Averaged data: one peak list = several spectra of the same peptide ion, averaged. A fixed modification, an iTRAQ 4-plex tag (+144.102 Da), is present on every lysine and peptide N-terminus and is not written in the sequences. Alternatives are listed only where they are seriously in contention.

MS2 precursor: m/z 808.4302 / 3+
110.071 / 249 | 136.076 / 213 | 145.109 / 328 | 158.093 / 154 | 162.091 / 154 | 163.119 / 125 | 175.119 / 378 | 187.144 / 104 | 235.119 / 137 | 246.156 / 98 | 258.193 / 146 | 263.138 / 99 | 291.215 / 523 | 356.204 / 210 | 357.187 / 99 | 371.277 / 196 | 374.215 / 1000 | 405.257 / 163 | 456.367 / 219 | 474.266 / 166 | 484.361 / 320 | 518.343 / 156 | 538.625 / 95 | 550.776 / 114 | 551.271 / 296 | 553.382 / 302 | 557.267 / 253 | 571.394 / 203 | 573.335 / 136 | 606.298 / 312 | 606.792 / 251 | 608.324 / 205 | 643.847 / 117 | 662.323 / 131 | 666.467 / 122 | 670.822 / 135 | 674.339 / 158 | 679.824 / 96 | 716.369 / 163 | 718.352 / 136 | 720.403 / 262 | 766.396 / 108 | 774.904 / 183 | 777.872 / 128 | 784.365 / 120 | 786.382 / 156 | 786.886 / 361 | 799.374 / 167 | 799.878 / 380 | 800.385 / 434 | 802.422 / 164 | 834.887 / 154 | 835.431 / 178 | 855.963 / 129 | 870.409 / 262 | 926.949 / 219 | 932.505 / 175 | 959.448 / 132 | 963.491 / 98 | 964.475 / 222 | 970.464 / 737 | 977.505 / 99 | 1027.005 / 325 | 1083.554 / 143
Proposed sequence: ILISLATGHREEGGENLDQAR
Match probability: 99%
Mods: only the fixed ones
Cleavages seen: 12 of 20
Residues whose order the peaks leave open: G8-E12, G13-E15, N16-D18
Identified fragments: y3+ = 374.215; y18++ = 970.464; y1+ = 175.119; intact tag = 145.109; y19++ = 1027.005; b3+ = 484.361; b4-H2O+ = 553.382; y16++ = 870.409; immonium H = 110.071; a3+ = 456.367; y17++ = 926.949; y3-H2O+ = 356.204; b4+ = 571.394; b2+ = 371.277; precursor-H2O+++ = 802.422; y6+ = 716.369; y1-NH3+ = 158.093; y15++ = 834.887; b1+ = 258.193; y20++ = 1083.554; y9+ = 959.448; b5-H2O+ = 666.467; y14++ = 784.365; y3-NH3+ = 357.187; y2+ = 246.156

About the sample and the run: The sample originates from Plasmodium falciparum. Fragmented by HCD.